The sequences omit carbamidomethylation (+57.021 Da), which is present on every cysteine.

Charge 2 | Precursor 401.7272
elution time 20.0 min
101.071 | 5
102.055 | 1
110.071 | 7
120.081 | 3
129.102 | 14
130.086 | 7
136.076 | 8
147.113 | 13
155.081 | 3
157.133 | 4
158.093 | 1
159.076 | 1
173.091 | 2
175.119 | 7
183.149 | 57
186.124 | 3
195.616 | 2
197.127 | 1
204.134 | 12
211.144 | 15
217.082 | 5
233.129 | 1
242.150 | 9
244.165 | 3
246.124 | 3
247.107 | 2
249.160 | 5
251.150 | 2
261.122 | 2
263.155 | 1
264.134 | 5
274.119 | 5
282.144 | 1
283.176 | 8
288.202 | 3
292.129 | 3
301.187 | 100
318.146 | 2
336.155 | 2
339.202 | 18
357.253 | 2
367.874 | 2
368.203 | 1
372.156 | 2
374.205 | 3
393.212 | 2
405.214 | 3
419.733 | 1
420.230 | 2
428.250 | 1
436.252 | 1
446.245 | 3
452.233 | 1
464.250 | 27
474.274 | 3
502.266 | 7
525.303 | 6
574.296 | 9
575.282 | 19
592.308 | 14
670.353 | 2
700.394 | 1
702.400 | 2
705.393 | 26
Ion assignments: y1 +K 147.113, y2 +G 204.134, y3 +P 301.187, y4 +Y 464.250, y5 +Q 592.308, y6 +L 705.393, b2 +PL 211.144, b3 +Q 339.202, b4 +Y 502.266, y1-H2O 129.102, y1-NH3 130.086, y2-H2O 186.124, y3-H2O 283.176, y4-H2O 446.245, y5-NH3 575.282, a2 183.149, a4 474.274, p-NH3++ 393.212, int PG 155.081, int YP-CO 233.129, int LQ 242.150, int YP 261.122, int QY-CO 264.134, int QY 292.129, int YPG 318.146, int LQY 405.214, Q immonium 101.071, Y immonium 136.076
Shortlist:
- PLQYPGK (almost certain, 99%)
Elemental formula: C38H59N9O10
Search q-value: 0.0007
Neutral mass: 801.440 Da
Order not fixed by the main ion series: none

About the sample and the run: Sample conditions: run type: standard; material: synthetic tryptic peptide pool. Instrument: Orbitrap Fusion ETD, HCD. Origin: chemical peptide synthesis.